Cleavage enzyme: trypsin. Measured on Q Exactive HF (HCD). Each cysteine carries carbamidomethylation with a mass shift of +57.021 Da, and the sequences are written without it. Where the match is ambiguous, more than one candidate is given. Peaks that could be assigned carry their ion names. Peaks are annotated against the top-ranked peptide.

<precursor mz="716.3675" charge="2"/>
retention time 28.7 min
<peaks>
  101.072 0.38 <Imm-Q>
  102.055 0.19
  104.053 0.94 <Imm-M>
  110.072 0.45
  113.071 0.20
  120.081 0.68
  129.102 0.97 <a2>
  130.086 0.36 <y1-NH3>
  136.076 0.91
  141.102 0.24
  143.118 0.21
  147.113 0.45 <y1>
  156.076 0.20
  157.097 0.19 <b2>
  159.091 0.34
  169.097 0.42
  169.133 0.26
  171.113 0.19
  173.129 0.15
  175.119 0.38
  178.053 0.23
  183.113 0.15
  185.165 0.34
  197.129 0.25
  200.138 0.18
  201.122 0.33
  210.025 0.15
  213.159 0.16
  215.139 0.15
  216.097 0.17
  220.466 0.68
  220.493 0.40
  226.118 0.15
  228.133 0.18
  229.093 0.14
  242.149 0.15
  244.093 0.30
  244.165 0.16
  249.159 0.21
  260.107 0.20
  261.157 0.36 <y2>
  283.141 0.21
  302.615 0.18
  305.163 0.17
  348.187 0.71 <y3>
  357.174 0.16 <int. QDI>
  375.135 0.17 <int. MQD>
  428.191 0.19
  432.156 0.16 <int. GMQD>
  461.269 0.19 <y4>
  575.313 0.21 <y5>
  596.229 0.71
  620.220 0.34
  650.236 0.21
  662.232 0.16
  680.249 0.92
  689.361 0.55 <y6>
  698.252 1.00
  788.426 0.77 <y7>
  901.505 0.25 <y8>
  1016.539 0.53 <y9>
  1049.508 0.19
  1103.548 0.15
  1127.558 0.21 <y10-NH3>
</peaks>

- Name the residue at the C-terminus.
  K (lysine).

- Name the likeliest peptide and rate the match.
  1. VGMQDIVNNISNK 0.99

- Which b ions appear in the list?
  b2.

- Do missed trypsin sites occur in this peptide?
  No.